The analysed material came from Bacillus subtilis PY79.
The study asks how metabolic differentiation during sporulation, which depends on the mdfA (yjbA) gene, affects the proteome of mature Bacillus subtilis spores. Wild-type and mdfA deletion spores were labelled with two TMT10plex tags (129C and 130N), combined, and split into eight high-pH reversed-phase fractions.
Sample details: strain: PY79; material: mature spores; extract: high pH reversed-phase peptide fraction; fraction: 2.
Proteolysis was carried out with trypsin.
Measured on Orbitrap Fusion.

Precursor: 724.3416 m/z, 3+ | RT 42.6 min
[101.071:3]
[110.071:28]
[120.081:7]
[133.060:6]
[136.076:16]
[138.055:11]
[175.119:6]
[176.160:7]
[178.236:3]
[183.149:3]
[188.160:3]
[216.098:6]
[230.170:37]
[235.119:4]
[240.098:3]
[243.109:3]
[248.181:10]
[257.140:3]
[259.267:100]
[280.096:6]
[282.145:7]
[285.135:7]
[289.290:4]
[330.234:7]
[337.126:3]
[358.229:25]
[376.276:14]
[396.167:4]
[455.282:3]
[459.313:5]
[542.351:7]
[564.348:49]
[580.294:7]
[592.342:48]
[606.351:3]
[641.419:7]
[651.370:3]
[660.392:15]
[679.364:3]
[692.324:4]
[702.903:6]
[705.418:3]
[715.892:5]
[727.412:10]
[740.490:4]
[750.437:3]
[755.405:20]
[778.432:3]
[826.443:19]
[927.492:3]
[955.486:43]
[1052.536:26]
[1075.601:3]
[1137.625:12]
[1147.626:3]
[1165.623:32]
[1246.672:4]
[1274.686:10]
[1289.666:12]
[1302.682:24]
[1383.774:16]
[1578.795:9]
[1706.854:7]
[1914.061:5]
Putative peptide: [TMT6plex]-QPHYAEPIHFEQNAM[Oxidation]N (prob. 99%)
Cleavages seen: 13 of 15
Protein's organism: Bacillus subtilis
Precursor neutral mass: 2170.003 Da
Peptide ends: one end was not made by the enzyme
Order not shown by the fragments: F10-E11, N13-A14
Fragment assignments:
- 564.348: a3
- 592.342: b3
- 955.486: b6
- 230.170: whole tag
- 1165.623: b8
- 110.071: immonium H
- 1052.536: b7
- 358.229: b1
- 1302.682: b9
- 755.405: b4
- 826.443: b5
- 136.076: immonium Y
- 1137.625: a8
- 727.412: a4
- 1274.686: a9
- 1578.795: b11
- 1706.854: b12
- 120.081: immonium F
- 285.135: HF internal
- 330.234: a1
- 133.060: y1
- 216.098: y2-CH4SO
- 280.096: y2
- 235.119: PH internal
- 101.071: immonium Q
- 455.282: b2
- 257.140: HF-CO internal
- 927.492: a6
- 243.109: QN internal